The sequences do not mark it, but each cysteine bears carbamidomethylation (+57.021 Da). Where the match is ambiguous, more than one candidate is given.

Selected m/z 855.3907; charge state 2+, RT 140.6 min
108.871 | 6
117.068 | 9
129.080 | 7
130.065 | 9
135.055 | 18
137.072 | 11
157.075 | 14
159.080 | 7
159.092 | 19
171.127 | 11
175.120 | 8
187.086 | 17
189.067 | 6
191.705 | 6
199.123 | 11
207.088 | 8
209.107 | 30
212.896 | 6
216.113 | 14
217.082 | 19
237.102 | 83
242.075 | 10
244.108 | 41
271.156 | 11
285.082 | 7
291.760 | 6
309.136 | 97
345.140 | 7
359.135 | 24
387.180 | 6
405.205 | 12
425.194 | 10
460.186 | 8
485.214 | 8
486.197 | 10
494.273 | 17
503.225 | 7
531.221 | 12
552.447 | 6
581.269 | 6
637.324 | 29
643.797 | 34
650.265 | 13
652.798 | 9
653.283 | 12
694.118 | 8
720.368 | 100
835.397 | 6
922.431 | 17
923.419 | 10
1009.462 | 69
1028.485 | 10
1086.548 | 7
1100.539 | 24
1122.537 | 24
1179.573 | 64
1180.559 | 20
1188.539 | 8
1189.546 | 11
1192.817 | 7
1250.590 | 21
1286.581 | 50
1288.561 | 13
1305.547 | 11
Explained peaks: {"159.092": "imm(W)", "175.120": "y1", "216.113": "a2", "244.108": "b2", "345.140": "int DTAG", "359.135": "b3", "460.186": "b4", "494.273": "y4", "503.225": "a5", "531.221": "b5", "720.368": "y6", "835.397": "y7", "922.431": "y8", "1009.462": "y9", "1122.537": "y10", "1179.573": "y11", "1250.590": "y12"}
Likeliest peptide: GWDTAGLSSDPETFAR (confident)
Elemental formula: C74H108N20O27; Calculated monoisotopic mass: 1708.7693 Da; Precursor error: -1.4 ppm; Backbone bonds with an ion: 11 of 15; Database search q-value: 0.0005; Residues whose order the peaks leave open: G1-W2, P11-E12, T13-A15

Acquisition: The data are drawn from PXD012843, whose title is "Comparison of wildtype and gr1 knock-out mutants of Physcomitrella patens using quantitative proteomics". Organism(s): Physcomitrium patens. The sample: material: protonema; treatment: low light; mixed genotypes: wild type background (plastid roGFP2 sensor line) and gr1 knockout. Cleavage enzyme: trypsin. Peptides were fragmented with HCD and the spectra were recorded on Q Exactive.